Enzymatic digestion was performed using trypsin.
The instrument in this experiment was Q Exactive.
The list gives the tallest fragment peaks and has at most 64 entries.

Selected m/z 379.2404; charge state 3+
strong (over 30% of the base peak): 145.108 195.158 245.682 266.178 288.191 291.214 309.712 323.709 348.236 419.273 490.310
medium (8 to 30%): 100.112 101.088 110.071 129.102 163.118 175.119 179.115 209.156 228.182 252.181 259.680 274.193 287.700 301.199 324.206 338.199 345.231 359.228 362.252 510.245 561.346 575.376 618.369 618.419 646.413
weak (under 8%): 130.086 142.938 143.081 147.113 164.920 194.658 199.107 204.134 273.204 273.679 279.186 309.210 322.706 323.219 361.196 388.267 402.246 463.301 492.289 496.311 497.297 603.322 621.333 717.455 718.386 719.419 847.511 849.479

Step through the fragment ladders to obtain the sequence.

Given a precursor m/z of 379.2404 and a charge of 3+, the neutral mass equals 1134.699 Da.

Start at 19.018 (water plus a proton) and follow the y series from the C-terminus:
y1 291.214: +272.196 = K(+144.10)
y2 348.236: +57.022 = G
y3 419.273: +71.037 = A
y4 490.310: +71.037 = A
y5 561.346: +71.036 = A
y6 618.369: +57.023 = G
y7 719.419: +101.050 = T
Whole peptide (MH+) minus the last y ion: 416.29 = K(+144.10) with the terminal +144.10

b series from the N-terminal end, starting value H+ (1.007):
b? 575.376: +574.369 = an unassigned stretch
b? 646.413: +71.037 = A
b? 717.455: +71.042 = A
Delta (MH+ - H2O - last b): 400.24 = a gap that could be K(+144.10) + Q

The peptide (+144.10)-K(+144.10)TGAAAGK(+144.10) is the match, with a theoretical mass of 1134.709 Da.

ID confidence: 0.90
Identified fragments: 143.081 is internal AA, 145.108 is intact tag, 209.156 is b1^2, 259.680 is b2^2, 273.204 is y1-H2O, 279.186 is b3-H2O^2, 288.191 is b3^2, 291.214 is y1, 323.709 is b4^2, 348.236 is y2, 359.228 is b5^2, 402.246 is y3-NH3, 419.273 is y3, 490.310 is y4, 561.346 is y5, 575.376 is b3, 618.369 is y6, 618.419 is a4, 646.413 is b4, 717.455 is b5, 719.419 is y7